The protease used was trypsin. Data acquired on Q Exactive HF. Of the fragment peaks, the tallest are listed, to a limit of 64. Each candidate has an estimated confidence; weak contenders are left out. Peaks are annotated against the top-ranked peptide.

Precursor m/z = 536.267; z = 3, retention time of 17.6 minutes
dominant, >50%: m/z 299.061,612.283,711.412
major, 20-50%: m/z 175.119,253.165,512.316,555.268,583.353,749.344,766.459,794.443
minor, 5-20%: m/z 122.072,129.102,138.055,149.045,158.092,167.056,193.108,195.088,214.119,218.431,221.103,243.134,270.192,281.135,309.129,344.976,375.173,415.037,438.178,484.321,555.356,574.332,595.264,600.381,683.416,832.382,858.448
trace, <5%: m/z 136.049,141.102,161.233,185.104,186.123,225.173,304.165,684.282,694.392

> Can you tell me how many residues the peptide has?
Residue count: 14.

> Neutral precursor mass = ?
Computed: 1605.779 Da. Method: (m/z − 1.00728) × 3.

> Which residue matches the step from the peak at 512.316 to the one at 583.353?
The gap is 71.037, which matches alanine (A), residue mass 71.037.

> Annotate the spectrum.
m/z 612.283: y6+
m/z 711.412: b6+
m/z 175.119: y1+
m/z 512.316: b4+
m/z 583.353: b5+
m/z 253.165: b2-NH3+
m/z 555.268: y5+
m/z 749.344: y7+
m/z 683.416: a6+
m/z 270.192: b2+
m/z 195.088: HG internal
m/z 309.129: HGGG internal
m/z 484.321: a4+
m/z 158.092: y1-NH3+
m/z 243.134: LE internal
m/z 555.356: a5+
m/z 832.382: y8-CH4SO+
m/z 858.448: b7+
m/z 595.264: y6-NH3+
m/z 375.173: y7++
m/z 304.165: y2+
m/z 694.392: b6-NH3+

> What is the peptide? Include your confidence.
#1 IRLEAQM[+15.9949]HGGGHER, 0.99

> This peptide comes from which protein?
Cysteine desulfurase IscS (iscS, B4EZU8, Proteus mirabilis), residues 224 to 237.